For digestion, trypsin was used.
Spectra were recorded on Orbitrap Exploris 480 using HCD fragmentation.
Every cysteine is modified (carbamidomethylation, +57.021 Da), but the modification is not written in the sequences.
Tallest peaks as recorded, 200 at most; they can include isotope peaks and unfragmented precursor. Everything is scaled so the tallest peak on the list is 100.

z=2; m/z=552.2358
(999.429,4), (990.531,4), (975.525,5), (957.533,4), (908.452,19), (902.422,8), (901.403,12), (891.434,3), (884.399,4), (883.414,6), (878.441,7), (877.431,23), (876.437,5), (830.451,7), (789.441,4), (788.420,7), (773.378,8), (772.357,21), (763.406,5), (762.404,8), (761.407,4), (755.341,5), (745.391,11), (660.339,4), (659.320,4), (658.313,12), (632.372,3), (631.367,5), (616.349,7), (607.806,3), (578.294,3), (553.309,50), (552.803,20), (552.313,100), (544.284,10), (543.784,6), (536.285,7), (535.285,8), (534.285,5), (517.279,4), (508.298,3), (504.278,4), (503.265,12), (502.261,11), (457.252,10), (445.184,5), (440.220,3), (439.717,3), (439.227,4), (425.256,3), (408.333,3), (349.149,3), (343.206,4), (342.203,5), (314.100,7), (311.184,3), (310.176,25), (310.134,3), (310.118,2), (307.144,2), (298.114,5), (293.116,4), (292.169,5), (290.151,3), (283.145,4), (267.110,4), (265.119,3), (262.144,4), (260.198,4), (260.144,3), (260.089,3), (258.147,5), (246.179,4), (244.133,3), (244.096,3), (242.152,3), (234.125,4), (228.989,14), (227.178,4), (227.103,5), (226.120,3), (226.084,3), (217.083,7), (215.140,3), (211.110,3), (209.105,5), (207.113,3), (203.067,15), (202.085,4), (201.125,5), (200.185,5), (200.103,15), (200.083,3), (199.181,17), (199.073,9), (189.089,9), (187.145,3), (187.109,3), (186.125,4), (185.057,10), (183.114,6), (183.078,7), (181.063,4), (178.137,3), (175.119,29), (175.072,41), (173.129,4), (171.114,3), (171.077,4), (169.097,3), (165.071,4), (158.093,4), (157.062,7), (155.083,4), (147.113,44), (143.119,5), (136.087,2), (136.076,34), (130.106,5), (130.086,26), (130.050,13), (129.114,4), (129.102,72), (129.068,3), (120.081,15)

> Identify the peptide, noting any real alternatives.
DSENNSFYK
Estimated probability: 99%
Other candidates: n/a

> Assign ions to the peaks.
129.102 → y1-H2O+
147.113 → y1+
175.072 → a2+
136.076 → Y immonium
130.086 → y1-NH3+
310.176 → y2+
772.357 → y6+
203.067 → b2+
120.081 → F immonium
901.403 → y7+
658.313 → y5+
185.057 → b2-H2O+
544.284 → y4+
457.252 → y3+
314.100 → b3-H2O+
755.341 → y6-NH3+
659.320 → y5+ 13C
440.220 → y3-NH3+
349.149 → internal NSF

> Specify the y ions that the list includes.
y1, y2, y3, y4, y5, y6 and y7.

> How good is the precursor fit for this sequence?
Error +0.3 ppm vs. calculated m/z 552.2356.